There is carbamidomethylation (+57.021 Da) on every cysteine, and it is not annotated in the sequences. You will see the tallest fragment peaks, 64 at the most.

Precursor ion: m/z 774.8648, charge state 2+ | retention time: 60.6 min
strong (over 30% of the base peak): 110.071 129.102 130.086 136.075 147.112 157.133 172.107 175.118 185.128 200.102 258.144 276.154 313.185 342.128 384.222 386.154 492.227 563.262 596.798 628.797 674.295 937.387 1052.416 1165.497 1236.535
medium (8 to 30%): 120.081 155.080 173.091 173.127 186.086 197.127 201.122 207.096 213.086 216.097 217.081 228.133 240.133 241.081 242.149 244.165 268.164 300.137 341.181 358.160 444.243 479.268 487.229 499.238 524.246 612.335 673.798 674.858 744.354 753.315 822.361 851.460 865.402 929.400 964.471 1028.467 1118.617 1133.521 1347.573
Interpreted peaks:
y1 +K 147.112
y2 +E 276.154
y4 +SE 492.227
y5 +A 563.262
y7 +CV 822.361
y8 +D 937.387
y9 +D 1052.416
y10 +L 1165.497
y11 +A 1236.535
b2 +AL 185.128
b3 +Q 313.185
b4 +A 384.222
b6 +LD 612.335
y1-H2O 129.102
y1-NH3 130.086
y2-H2O 258.144
y12-NH3 1347.573
y12-H2O++ 673.798
a2 157.133
QA-CO internal 172.107
QA internal 200.102
SE internal 217.081
LQ internal 242.149
y12-H2O++ isotope 674.295
Proposed peptides:
1. ALQALDDCVASEEK (0.99)
Formula: C63H105N17O26S | Calculated monoisotopic mass: 1547.7137 Da | Error: +0.8 ppm | Matched intensity: 55% | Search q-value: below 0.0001 | Source protein: Spectrin repeat containing, nuclear envelope family member 3 (SYNE3, A0A671XAG0) | Species: Sparus aurata | Observed mass: 1547.715 Da | Order taken from the database: A1-L2, C8-V9, S11-E12

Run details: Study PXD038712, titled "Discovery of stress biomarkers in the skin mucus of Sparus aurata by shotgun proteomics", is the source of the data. Sample organism: Sparus aurata. Conditions of this sample: material: skin mucus; treatment: hypoxia. For digestion, trypsin was used. The measurements were made on Q Exactive.